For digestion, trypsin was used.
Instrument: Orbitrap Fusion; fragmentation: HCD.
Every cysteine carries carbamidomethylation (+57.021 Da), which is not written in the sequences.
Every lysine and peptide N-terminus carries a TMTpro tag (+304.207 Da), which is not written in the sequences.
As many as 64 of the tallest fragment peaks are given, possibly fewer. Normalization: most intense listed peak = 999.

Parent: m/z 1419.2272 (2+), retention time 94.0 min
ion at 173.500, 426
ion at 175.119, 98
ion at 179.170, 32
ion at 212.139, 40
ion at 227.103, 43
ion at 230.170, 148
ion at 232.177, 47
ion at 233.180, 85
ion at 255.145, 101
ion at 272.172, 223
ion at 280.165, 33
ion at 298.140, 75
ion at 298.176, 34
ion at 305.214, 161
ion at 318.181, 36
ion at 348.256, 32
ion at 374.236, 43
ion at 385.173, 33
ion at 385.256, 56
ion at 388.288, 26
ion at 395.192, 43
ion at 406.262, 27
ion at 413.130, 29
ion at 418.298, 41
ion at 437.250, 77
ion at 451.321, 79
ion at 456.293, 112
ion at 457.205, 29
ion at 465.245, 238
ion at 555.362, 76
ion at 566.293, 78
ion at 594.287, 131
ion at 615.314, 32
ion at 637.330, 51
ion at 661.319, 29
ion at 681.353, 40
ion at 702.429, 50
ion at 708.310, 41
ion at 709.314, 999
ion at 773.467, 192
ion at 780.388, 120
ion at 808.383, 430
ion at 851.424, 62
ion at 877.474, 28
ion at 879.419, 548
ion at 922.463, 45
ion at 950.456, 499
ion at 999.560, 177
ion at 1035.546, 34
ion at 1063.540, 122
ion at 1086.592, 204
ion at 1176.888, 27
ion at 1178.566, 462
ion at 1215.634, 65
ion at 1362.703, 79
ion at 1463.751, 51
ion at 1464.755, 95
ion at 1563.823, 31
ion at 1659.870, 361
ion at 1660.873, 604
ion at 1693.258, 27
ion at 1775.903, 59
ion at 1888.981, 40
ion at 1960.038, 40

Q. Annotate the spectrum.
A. y1 = 175.119 | y2 = 272.172 | y3 = 385.256 | y4 = 456.293 | y5 = 555.362 | y6 = 702.429 | y7 = 773.467 | y9 = 999.560 | y10 = 1086.592 | y11 = 1215.634 | y12 = 1362.703 | y13 = 1463.751 | y15 = 1659.870 | b1 = 465.245 | b2 = 594.287 | b3 = 709.314 | b4 = 808.383 | b5 = 879.419 | b6 = 950.456 | b7 = 1063.540 | b8 = 1178.566 | y2-NH3 = 255.145 | a1 = 437.250 | a2 = 566.293 | a4 = 780.388 | a5 = 851.424 | a6 = 922.463 | a7 = 1035.546 | PE internal = 227.103 | PVT-H2O internal = 280.165 | PEA internal = 298.140 | PVT internal = 298.176 | AFV internal = 318.181 | SPEA internal = 385.173 | PEAFVA internal = 615.314 | PVTFES internal = 661.319 | tag ion = 305.214 | y15+i = 1660.873

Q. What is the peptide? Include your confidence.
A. CEDVAALDPVTFESPEAFVALPR
Confidence: 0.99

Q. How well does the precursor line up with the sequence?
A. The computed m/z is 1419.2212; the error is therefore +4.2 ppm.

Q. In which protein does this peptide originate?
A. Neurexin-2 (Nrxn2, Q63374), residues 486 to 508 (other genes whose proteins hold it: 1).

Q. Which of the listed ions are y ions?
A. y1, y2, y3, y4, y5, y6, y7, y9, y10, y11, y12, y13 and y15.